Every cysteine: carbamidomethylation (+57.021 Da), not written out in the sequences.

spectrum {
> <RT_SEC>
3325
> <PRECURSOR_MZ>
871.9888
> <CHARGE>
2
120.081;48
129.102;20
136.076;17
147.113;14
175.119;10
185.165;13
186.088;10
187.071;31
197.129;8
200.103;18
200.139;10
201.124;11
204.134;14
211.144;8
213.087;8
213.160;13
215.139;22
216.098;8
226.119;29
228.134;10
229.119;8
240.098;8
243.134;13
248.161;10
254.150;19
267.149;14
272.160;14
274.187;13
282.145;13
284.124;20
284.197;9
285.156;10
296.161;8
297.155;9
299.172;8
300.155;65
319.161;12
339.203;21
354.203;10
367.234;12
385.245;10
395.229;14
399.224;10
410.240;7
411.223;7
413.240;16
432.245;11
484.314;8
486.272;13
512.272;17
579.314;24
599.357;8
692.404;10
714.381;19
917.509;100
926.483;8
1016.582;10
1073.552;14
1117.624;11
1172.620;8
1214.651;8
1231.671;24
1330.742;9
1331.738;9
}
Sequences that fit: {"EGILVNTVPQIFLDGK": "99%"}
PTMs: none | Elemental formula: C80H131N19O24 | Cleavages seen: 13 of 15 | Taxon: Aliivibrio salmonicida | Observed mass: 1741.963 Da
Ion assignments: 147.113 -> y(1), 204.134 -> y(2), 319.161 -> y(3), 432.245 -> y(4), 579.314 -> y(5), 692.404 -> y(6), 917.509 -> y(8), 1016.582 -> y(9), 1117.624 -> y(10), 1231.671 -> y(11), 1330.742 -> y(12), 187.071 -> b(2), 300.155 -> b(3), 413.240 -> b(4), 129.102 -> y(1)-18, 1214.651 -> y(11)-17, 282.145 -> b(3)-18, 395.229 -> b(4)-18, 272.160 -> a(3), 385.245 -> a(4), 185.165 -> int. LV-28, 197.129 -> int. VP, 201.124 -> int. TV, 213.160 -> int. LV, 216.098 -> int. NT, 226.119 -> int. PQ, 229.119 -> int. LD, 284.197 -> int. GIL, 339.203 -> int. PQI, 486.272 -> int. PQIF, 599.357 -> int. PQIFL, 714.381 -> int. PQIFLD, 120.081 -> Imm-F, 1331.738 -> y(12) isotope

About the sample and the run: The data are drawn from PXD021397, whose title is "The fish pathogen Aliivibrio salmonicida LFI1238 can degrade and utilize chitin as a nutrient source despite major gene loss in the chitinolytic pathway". Sample from Aliivibrio salmonicida LFI1238. Sample details: strain: LFI1238; medium: minimal medium with 1% beta-chitin as sole carbon source; time: mid-exponential phase. For digestion, trypsin was used. Instrument used: Q Exactive. Fragmentation used: HCD.